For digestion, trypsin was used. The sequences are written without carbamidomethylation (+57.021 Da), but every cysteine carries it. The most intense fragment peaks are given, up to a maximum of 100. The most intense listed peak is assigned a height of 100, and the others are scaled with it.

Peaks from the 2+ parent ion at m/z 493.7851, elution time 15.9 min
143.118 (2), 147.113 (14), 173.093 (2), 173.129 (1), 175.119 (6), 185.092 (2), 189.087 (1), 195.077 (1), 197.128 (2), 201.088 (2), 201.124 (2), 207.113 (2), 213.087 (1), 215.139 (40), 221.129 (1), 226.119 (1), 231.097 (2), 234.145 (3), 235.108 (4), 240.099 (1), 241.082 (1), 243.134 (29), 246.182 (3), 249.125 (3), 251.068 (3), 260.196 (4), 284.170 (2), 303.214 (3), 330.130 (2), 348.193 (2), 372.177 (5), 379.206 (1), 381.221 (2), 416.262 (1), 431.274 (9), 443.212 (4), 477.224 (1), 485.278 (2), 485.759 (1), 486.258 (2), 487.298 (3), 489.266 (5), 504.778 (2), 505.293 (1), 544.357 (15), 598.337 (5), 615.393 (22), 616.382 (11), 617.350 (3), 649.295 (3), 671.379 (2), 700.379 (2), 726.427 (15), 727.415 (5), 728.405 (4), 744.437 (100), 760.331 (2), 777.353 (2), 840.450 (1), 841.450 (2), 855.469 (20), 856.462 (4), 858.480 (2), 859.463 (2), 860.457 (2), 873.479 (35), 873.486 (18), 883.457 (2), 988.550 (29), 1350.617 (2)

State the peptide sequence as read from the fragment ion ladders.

Precursor: m/z 493.7851; charge: 2+; neutral mass: 985.556 Da.

y ladder from the C-terminus, baseline water + proton = 19.018:
y1 147.113: +128.095 = K
y2 303.214: +156.101 = R
y3 431.274: +128.060 = Q
y4 544.357: +113.083 = L/I
y5 615.393: +71.036 = A
y6 744.437: +129.044 = E
y7 873.479: +129.042 = E
From the final y ion to the full peptide (MH+): 113.08 = L/I

Reading from the N-terminal end, the b series starts at a proton (1.007):
b2 243.134: +242.127 = tentatively E + L/I, or K + N, order unknown
b3 372.177: +129.043 = E
b4 443.212: +71.035 = A
b? 840.450: +397.238 = residues left unassigned
Mass difference, last b ion to MH+ minus H2O: 128.10 = K

LEEALQRK is the matched peptide, and its calculated mass is 985.556 Da. The mass differences alone cannot distinguish L from I.

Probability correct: 0.99
Fragment annotation: [(147.113, "y1"), (303.214, "y2"), (431.274, "y3"), (544.357, "y4"), (615.393, "y5"), (744.437, "y6"), (873.479, "y7"), (243.134, "b2"), (372.177, "b3"), (443.212, "b4"), (840.450, "b7"), (726.427, "y6-18"), (727.415, "y6-17"), (855.469, "y7-18"), (215.139, "a2"), (173.093, "EA-28 internal"), (201.088, "EA internal"), (330.130, "EEA internal")]